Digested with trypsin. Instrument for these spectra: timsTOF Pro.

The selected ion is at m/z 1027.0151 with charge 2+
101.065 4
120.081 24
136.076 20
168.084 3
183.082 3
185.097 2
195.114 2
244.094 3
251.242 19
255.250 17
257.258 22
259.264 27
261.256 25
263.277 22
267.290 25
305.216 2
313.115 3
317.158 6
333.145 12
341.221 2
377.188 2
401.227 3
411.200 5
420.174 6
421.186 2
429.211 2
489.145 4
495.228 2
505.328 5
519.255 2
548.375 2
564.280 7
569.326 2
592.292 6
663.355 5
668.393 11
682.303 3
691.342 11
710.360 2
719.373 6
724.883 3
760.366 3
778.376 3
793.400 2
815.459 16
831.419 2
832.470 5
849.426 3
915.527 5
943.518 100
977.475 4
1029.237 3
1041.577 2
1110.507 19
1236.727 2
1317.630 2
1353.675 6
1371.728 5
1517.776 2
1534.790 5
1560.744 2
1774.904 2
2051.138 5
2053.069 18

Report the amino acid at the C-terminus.
D, that is, aspartate.

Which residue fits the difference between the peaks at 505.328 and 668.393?
A gap of 163.065 fits tyrosine (Y), residue mass 163.063.

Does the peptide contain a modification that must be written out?
Yes, the peptide bears a TMTpro tag on the N-terminus.

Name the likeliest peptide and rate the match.
#1 [TMTpro]-SIYFQPPSFYVSAQD [confident, 99%]

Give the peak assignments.
943.518 [b5], 120.081 [imm. F], 136.076 [imm. Y], 1110.507 [y10], 815.459 [b4], 333.145 [y3], 668.393 [b3], 691.342 [int PPSFYV], 420.174 [y4], 915.527 [a5], 1534.790 [b10], 505.328 [b2], 1371.728 [b9], 682.303 [y6], 244.094 [y2-18], 195.114 [int PP], 429.211 [int PPSF], 1517.776 [b10-17], 1774.904 [b13-17], 305.216 [intact tag]